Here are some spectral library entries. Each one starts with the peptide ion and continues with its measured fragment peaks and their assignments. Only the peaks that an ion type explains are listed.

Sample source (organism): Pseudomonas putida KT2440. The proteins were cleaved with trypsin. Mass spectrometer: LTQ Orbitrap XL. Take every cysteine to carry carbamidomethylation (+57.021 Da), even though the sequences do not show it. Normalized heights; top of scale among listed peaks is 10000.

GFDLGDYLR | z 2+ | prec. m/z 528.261
[
86.097   3272 L/I immonium
120.081   5656 F immonium
175.118   1132 y1+
177.102   10000 a2+
205.097   4162 b2+
320.124   4345 b3+
451.266   1966 y3+
623.313   6487 y5+
736.395   2368 y6+
851.422   4269 y7+
]
Match confidence: near certain